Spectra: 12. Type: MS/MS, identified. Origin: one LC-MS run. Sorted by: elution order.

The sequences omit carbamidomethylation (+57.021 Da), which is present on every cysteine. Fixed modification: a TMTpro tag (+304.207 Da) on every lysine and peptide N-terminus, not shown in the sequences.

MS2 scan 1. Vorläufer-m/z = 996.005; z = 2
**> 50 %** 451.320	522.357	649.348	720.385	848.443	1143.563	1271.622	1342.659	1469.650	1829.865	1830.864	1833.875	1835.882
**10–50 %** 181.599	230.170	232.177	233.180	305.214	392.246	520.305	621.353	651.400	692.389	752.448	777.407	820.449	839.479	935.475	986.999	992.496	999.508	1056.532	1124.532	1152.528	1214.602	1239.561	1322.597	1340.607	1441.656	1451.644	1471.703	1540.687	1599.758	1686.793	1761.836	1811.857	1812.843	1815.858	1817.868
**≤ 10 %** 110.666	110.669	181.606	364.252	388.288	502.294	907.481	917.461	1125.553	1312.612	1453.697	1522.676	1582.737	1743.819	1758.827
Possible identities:
  SQEAGASGCSTEAK [0.99]
Identified fragments: y1 451.320, y2 522.357, y3 651.400, y4 752.448, y5 839.479, y6 999.508, y7 1056.532, y8 1143.563, y9 1214.602, y10 1271.622, y11 1342.659, y12 1471.703, y13 1599.758, b1 392.246, b2 520.305, b3 649.348, b4 720.385, b5 777.407, b6 848.443, b7 935.475, b8 992.496, b9 1152.528, b10 1239.561, b11 1340.607, b12 1469.650, b13 1540.687, y8-H2O 1125.553, y12-H2O 1453.697, y13-NH3 1582.737, b2-H2O 502.294, b7-H2O 917.461, b11-H2O 1322.597, b12-H2O 1451.644, b13-H2O 1522.676, a1 364.252, a3 621.353, a4 692.389, a6 820.449, a7 907.481, a9 1124.532, a11 1312.612, a12 1441.656, p-H2O++ 986.999, whole tag 305.214

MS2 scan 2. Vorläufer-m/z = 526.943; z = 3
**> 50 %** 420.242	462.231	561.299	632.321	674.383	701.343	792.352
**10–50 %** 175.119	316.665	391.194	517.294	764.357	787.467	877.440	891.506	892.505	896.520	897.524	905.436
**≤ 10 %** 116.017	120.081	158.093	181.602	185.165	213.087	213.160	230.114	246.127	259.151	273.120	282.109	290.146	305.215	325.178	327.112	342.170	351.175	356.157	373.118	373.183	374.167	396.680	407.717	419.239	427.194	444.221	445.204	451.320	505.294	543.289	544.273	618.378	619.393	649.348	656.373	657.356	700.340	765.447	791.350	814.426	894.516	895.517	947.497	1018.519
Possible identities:
  DPDCLLVATDR [0.99]
Identified fragments: y1 175.119, y2 290.146, y3 391.194, y4 462.231, y5 561.299, y6 674.383, y7 787.467, y8 947.497, b1 420.242, b2 517.294, b3 632.321, b4 792.352, b5 905.436, b6 1018.519, y1-NH3 158.093, y2-NH3 273.120, y3-H2O 373.183, y3-NH3 374.167, y4-H2O 444.221, y4-NH3 445.204, y5-H2O 543.289, y5-NH3 544.273, y6-H2O 656.373, y6-NH3 657.356, a4 764.357, a5 877.440, int(LV-CO) 185.165, int(PD) 213.087, int(LV) 213.160, int(PDC) 373.118, whole tag 305.215

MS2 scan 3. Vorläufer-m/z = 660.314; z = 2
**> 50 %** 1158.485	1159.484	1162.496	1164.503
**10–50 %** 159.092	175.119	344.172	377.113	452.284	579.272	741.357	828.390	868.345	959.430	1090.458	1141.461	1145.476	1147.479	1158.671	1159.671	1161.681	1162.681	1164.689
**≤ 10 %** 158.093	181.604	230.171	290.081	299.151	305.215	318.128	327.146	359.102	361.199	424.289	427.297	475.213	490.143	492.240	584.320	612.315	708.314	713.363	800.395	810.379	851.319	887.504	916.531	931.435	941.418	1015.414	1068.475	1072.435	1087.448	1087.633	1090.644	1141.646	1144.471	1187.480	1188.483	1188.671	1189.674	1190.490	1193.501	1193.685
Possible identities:
  FCESMWR [0.99]
Identified fragments: y1 175.119, y2 361.199, y3 492.240, y4 579.272, y5 708.314, y6 868.345, b1 452.284, b2 612.315, b3 741.357, b4 828.390, b5 959.430, y1-NH3 158.093, y2-NH3 344.172, y3-NH3 475.213, y6-NH3 851.319, b4-H2O 810.379, b5-H2O 941.418, a1 424.289, a2 584.320, a3 713.363, a4 800.395, a5 931.435, int(CES-H2O) 359.102, int(CES) 377.113, Imm-W 159.092, whole tag 305.215

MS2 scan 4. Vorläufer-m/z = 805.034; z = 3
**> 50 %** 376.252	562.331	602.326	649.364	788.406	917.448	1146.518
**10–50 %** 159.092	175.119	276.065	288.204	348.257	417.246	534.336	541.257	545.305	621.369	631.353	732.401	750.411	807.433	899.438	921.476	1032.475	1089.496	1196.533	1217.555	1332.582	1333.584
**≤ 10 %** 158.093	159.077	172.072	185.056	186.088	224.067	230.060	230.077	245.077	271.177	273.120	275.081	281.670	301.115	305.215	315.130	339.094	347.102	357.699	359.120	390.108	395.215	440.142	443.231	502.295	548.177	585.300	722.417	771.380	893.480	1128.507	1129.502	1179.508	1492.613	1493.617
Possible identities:
  AWSTGNCDAGGDEWGQEIR [0.99]
Identified fragments: y1 175.119, y2 288.204, y3 417.246, y4 545.305, y5 602.326, y6 788.406, y7 917.448, y8 1032.475, y9 1089.496, y10 1146.518, y11 1217.555, y12 1332.582, y13 1492.613, b1 376.252, b2 562.331, b3 649.364, b4 750.411, b5 807.433, b6 921.476, b8 1196.533, y1-NH3 158.093, y2-NH3 271.177, y5-NH3 585.300, y6-NH3 771.380, y7-H2O 899.438, y10-H2O 1128.507, y10-NH3 1129.502, b3-H2O 631.353, b4-H2O 732.401, b8-NH3 1179.508, a1 348.257, a2 534.336, a3 621.369, a4 722.417, a6 893.480, int(TG) 159.077, int(GN) 172.072, int(GQ) 186.088, int(GGD) 230.077, int(DE) 245.077, int(TGN) 273.120, int(NC) 275.081, int(CD) 276.065, int(DAGG) 301.115, int(GQE) 315.130, int(CDA) 347.102, int(GGDE) 359.120, int(NCD) 390.108, Imm-W 159.092, whole tag 305.215, y12 isotope 1333.584, y13 isotope 1493.617

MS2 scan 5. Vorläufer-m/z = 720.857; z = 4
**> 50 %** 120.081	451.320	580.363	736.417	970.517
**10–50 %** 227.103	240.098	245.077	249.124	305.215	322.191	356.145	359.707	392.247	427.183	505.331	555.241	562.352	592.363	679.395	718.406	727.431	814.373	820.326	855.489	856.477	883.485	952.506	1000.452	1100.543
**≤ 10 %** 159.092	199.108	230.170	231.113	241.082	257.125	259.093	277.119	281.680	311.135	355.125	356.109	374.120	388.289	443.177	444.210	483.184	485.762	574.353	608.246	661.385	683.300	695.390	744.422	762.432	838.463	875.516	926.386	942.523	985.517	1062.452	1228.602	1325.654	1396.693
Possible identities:
  SLSSGFSPEEAQQQDEEFEK [0.99]
Identified fragments: y1 451.320, y2 580.363, y3 727.431, y4 856.477, y5 985.517, y6 1100.543, y7 1228.602, b1 392.247, b2 505.331, b3 592.363, b4 679.395, b5 736.417, b6 883.485, b7 970.517, b10 1325.654, b11 1396.693, y2-H2O 562.352, y2-H2O++ 281.680, y4-H2O 838.463, b3-H2O 574.353, b4-H2O 661.385, b5-H2O 718.406, b7-H2O 952.506, a6 855.489, a7 942.523, int(PE-CO) 199.108, int(PE) 227.103, int(EE-H2O) 241.082, int(DE) 245.077, int(EF-CO) 249.124, int(QQ) 257.125, int(EE) 259.093, int(EF) 277.119, int(DEE-H2O) 356.109, int(PEE) 356.145, int(DEE) 374.120, int(PEEA) 427.183, int(SPEE) 443.177, int(PEEAQ) 555.241, int(PEEAQQ) 683.300, Imm-F 120.081, whole tag 305.215

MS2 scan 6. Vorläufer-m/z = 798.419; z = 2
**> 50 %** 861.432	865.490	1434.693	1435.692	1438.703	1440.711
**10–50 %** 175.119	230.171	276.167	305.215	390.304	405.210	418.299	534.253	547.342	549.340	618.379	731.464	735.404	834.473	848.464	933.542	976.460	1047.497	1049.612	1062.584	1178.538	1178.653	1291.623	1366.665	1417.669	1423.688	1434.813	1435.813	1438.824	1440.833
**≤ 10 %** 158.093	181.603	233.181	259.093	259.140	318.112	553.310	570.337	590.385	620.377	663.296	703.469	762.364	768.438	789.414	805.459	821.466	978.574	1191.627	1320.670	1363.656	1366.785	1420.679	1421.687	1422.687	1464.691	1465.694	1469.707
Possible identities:
  LMADVVEEETR [0.99]
Identified fragments: y1 175.119, y2 276.167, y3 405.210, y4 534.253, y5 663.296, y6 762.364, y7 861.432, y8 976.460, y9 1047.497, y10 1178.538, b1 418.299, b2 549.340, b3 620.377, b4 735.404, b5 834.473, b6 933.542, b7 1062.584, b8 1191.627, b9 1320.670, y1-NH3 158.093, y2-NH3 259.140, a1 390.304, p-H2O++ 789.414, int(MAD) 318.112, whole tag 305.215

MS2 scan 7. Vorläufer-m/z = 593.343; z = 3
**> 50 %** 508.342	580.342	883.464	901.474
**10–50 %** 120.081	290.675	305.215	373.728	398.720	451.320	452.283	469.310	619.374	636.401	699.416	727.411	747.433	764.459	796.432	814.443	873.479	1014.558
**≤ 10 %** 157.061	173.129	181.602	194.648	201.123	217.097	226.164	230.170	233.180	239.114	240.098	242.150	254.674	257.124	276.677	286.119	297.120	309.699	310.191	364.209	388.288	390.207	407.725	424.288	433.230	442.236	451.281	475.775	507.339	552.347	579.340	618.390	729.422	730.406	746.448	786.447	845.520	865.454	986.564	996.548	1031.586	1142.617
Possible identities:
  FQFSSLQQGK [0.99]
Identified fragments: y1 451.320, y1++ 226.164, y2 508.342, y2++ 254.674, y3 636.401, y4 764.459, b1 452.283, b2 580.342, b3 727.411, b4 814.443, b5 901.474, b6 1014.558, b7 1142.617, y3-H2O 618.390, y3-NH3 619.374, y3-NH3++ 310.191, y4-H2O 746.448, y4-NH3 747.433, b4-H2O 796.432, b5-H2O 883.464, b6-H2O 996.548, a1 424.288, a2 552.347, a3 699.416, a4 786.447, a5 873.479, a6 986.564, int(SL-CO) 173.129, int(SL) 201.123, int(LQ) 242.150, int(QQ) 257.124, Imm-F 120.081, whole tag 305.215

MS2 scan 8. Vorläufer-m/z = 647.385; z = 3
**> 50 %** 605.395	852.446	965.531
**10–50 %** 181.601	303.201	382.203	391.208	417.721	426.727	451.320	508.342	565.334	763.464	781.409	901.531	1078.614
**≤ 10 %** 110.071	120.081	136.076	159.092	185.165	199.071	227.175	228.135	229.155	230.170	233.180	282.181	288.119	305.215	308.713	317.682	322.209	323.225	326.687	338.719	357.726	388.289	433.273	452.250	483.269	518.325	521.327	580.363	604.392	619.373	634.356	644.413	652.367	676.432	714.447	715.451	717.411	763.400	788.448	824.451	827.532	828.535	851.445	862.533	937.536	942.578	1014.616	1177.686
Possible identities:
  M[Oxidation]LSEALLVSAPGK [0.99]
Identified fragments: y1 451.320, y2 508.342, y3 605.395, y3++ 303.201, y4 676.432, y4++ 338.719, y5 763.464, y6 862.533, b1 452.250, b2 565.334, b3 652.367, b4 781.409, b5 852.446, b6 965.531, b7 1078.614, b8 1177.686, b3-H2O 634.356, b4-CH4SO 717.411, b4-H2O 763.400, b5-CH4SO 788.448, b6-CH4SO 901.531, b7-CH4SO 1014.616, a5 824.451, a6 937.536, int(LL) 227.175, int(SEA) 288.119, whole tag 305.215

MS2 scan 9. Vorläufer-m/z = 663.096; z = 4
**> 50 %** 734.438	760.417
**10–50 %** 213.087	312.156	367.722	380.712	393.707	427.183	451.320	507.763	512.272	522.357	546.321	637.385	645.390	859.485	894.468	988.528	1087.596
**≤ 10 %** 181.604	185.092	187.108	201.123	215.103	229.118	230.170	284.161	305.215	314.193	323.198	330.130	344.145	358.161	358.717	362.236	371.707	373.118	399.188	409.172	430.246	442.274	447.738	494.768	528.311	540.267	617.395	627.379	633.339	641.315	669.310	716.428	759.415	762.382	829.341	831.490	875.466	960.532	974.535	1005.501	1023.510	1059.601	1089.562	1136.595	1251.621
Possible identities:
  GPSVDVEVPDVDLECPDAK [0.99]
Identified fragments: y1 451.320, y2 522.357, y3 637.385, y4 734.438, y4++ 367.722, y5 894.468, y5++ 447.738, y6 1023.510, y7 1136.595, y8 1251.621, b1 362.236, b3 546.321, b4 645.390, b5 760.417, b6 859.485, b7 988.528, b8 1087.596, y4-H2O 716.428, y4-H2O++ 358.717, y6-H2O 1005.501, b3-H2O 528.311, b4-H2O 627.379, a4 617.395, a6 831.490, a7 960.532, a8 1059.601, int(PS) 185.092, int(SV) 187.108, int(VE-CO) 201.123, int(PD) 213.087, int(VD) 215.103, int(VE) 229.118, int(PSV) 284.161, int(VPD) 312.156, int(DVD) 330.130, int(DVE) 344.145, int(DLE) 358.161, int(CPD) 373.118, int(PSVD) 399.188, int(PDVD) 427.183, int(PDVDL) 540.267, int(PDVDLE) 669.310, whole tag 305.215

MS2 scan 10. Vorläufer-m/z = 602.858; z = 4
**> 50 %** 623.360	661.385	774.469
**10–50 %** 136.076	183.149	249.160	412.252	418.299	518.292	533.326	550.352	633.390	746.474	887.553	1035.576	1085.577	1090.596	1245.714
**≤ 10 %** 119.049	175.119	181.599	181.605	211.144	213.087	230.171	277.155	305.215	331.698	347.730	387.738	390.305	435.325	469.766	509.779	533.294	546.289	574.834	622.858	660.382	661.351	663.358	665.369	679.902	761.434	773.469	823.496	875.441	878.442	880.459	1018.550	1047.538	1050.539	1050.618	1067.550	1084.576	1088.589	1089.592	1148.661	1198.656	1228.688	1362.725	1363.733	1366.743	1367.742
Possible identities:
  LDQLIYIPLPDEKSR [0.99]
Identified fragments: y1 175.119, y3++ 347.730, y4 823.496, y4++ 412.252, y5++ 469.766, y6 1035.576, y6++ 518.292, y7 1148.661, y7++ 574.834, y8 1245.714, y8++ 623.360, y9++ 679.902, y10++ 761.434, b1 418.299, b2 533.326, b3 661.385, b4 774.469, b5 887.553, b6 1050.618, y6-NH3 1018.550, y6-NH3++ 509.779, y8-NH3 1228.688, a1 390.305, a3 633.390, a4 746.474, int(IP-CO) 183.149, int(IP) 211.144, int(PD) 213.087, int(IY-CO) 249.160, int(IY) 277.155, Imm-Y 136.076, whole tag 305.215

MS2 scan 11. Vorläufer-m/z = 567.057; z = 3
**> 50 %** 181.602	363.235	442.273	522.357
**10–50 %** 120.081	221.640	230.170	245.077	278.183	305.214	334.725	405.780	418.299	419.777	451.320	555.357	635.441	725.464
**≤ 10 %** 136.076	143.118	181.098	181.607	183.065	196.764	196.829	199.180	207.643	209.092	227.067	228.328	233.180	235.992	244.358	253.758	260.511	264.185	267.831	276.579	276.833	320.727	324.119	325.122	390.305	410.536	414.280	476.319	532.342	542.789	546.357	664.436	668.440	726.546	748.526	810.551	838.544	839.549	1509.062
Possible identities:
  HLLGLLLIAK [0.99]
Identified fragments: y1 451.320, y2 522.357, y3 635.441, y4 748.526, b1 442.273, b1++ 221.640, b2 555.357, b2++ 278.183, b3 668.440, b3++ 334.725, b4 725.464, b4++ 363.235, b5 838.544, b5++ 419.777, b6++ 476.319, a1 414.280, a5 810.551, whole tag 305.214

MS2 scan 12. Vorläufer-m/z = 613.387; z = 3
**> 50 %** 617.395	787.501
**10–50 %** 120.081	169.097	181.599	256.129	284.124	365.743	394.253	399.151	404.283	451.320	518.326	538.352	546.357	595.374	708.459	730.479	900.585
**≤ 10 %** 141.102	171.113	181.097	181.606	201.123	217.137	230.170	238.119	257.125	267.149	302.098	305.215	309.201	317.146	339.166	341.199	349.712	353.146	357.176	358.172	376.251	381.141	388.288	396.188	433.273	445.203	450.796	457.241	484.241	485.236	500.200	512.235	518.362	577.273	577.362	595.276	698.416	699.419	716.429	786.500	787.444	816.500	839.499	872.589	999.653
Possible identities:
  IAQLGINM[Oxidation]LLK [0.95]
Identified fragments: y1 451.320, b3 617.395, b4 730.479, b5 787.501, b6 900.585, a6 872.589, whole tag 305.215

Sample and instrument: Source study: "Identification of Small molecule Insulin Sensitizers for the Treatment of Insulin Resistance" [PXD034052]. The sample was prepared from Mus musculus. Sample details: multiplex: pooled TMTpro-16plex channels of mixed experimental conditions. Proteolytic enzyme: trypsin. Spectra were recorded on Orbitrap Eclipse using HCD fragmentation.